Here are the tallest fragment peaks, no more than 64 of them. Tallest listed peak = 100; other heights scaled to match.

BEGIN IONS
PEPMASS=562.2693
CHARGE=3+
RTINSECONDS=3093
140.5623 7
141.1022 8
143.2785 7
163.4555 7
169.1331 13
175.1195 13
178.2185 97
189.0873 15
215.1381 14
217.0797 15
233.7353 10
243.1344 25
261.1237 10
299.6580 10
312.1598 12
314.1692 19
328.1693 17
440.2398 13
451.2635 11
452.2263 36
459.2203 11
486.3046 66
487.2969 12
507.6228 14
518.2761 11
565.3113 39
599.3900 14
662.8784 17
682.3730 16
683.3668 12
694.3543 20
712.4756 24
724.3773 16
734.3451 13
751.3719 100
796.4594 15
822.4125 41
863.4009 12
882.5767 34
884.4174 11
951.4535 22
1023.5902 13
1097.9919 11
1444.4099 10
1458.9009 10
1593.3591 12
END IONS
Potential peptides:
- SEK[GG]FQEAGELYNR, confident
Formula: C72H109N21O26 | Precursor mass error: +0.5 ppm | Matched intensity: 36% | Cleavages seen: 9 of 12 | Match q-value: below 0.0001 | Taxon: Homo sapiens | Order not shown by the fragments: S1-E2, F4-Q5, Y11-N12
Annotated peaks: 175.1195: y(1), 189.0873: a(2), 217.0797: b(2), 452.2263: y(3), 459.2203: b(3), 518.2761: int(K[GG]FQ), 565.3113: y(4), 694.3543: y(5), 734.3451: b(5), 751.3719: y(6), 822.4125: y(7), 951.4535: y(8)

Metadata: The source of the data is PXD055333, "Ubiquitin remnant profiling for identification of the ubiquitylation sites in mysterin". Biological source: Homo sapiens. Enzymatic digestion was performed using trypsin. Fragmentation by HCD; spectra measured on Orbitrap Fusion Lumos.